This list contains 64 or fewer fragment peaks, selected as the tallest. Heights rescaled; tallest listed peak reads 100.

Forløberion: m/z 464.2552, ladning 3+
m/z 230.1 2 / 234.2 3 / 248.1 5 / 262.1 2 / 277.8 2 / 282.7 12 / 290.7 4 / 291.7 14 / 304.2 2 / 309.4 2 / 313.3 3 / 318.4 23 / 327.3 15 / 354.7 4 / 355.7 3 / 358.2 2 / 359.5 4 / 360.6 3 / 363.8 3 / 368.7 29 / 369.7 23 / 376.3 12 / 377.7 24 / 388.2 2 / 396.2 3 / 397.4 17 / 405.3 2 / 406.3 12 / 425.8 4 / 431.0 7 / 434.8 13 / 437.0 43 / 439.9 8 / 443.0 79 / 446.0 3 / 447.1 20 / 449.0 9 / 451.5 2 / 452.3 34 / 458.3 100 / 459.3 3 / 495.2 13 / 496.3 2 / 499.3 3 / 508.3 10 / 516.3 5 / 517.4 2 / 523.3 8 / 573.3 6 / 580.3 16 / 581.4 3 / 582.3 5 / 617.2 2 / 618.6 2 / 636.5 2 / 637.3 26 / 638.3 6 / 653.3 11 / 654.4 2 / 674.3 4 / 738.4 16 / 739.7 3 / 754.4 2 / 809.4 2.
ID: (tmt)-AGHSATGGM(ox)K(tmt)
Certainty: very high, 99%
Elemental formula: C52[13C]8H101N15[15N]2O18S
Calculated mass: 1389.7440 Da
Source protein: Coatomer subunit delta (RET2, P43621)
Measured neutral mass: 1389.744 Da
Stretches of unproven order: A1-H3
Annotated peaks:
b4(2+) 291.7
b5-H2O(2+) 318.4
b5(2+) 327.3
b6-H2O(2+) 368.7
y1 376.3
b6(2+) 377.7
b7-H2O(2+) 397.4
y6(2+) 405.3
b7(2+) 406.3
b8(2+) 434.8
y7(2+) 449.0
parent-H2O(3+) 458.3
b3 495.2
b3 13C 496.3
b9(2+) or y8-H2O(2+) 508.3
y2 523.3
y3 580.3
y3 13C 581.4
b4 582.3
y4 637.3
y4 13C 638.3
b5 653.3
b5 13C 654.4
y5 738.4
b6 754.4
y6 809.4

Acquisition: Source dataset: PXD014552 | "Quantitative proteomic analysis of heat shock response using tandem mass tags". Organism: Saccharomyces cerevisiae. Sample conditions: run type: fraction series; method: TMT 2-plex, multinotch SPS-MS3, Orbitrap Fusion; fraction: fraction 18. The fragment scans are low resolution (about ±0.5 m/z).